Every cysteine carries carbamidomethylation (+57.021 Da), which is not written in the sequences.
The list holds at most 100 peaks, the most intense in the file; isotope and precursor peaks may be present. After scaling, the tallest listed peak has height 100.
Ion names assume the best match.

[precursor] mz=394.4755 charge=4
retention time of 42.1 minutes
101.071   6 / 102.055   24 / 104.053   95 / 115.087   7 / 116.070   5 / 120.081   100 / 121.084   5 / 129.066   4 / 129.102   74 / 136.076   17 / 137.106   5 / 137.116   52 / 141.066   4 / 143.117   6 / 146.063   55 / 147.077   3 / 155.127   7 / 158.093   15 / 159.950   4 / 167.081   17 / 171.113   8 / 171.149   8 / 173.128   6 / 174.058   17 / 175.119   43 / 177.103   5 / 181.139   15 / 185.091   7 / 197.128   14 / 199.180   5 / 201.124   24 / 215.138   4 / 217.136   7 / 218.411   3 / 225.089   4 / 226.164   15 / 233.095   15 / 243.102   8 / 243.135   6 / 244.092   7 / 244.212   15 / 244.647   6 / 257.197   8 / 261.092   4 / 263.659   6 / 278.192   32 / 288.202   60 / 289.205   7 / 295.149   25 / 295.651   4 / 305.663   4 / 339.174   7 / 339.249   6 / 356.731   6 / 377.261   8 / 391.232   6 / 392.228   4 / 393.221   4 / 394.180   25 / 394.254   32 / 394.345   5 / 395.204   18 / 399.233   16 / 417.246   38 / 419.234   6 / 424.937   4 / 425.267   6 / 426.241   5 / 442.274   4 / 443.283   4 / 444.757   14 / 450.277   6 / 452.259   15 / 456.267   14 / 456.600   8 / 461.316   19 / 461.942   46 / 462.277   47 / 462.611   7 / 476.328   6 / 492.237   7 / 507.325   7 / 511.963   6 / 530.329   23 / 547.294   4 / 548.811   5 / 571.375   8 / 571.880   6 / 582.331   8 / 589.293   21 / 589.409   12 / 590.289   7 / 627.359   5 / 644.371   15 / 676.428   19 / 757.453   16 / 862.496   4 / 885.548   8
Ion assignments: 102.055 imm. E, 104.053 imm. M, 146.063 a1, 158.093 y1-NH3, 174.058 b1, 175.119 y1, 288.202 y2, 289.205 y2 iso1, 399.233 y3-H2O, 417.246 y3, 424.937 y10^3+, 425.267 y10^3+ iso1, 443.283 y7^2+, 507.325 y8^2+, 530.329 y4, 571.375 y9^2+, 571.880 y9^2+ iso1, 644.371 y5, 757.453 y6, 885.548 y7
Putative IDs:
1) [Acetyl]-MEMKKKINLELR (confidence 99%)
Chemical formula: C68H123N19O19S2
Share of listed intensity explained: 32%
Backbone bonds with an ion: 11 of 11
Source protein: Acidic leucine-rich nuclear phosphoprotein 32 family member E (ANP32E, Q9BTT0)
Protein's organism: Homo sapiens
Order not fixed by the main ion series: none

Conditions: Sampled organism(s): Homo sapiens. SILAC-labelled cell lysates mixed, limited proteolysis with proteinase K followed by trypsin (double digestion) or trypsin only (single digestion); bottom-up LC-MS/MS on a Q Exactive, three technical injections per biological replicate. Sample details: strain: MCF-7; material: cell lysate; method: SILAC, Q Exactive; silac pair: MCF-7 vs MCF-7 control. Peptides were produced with trypsin as the protease. Precursors were fragmented using HCD.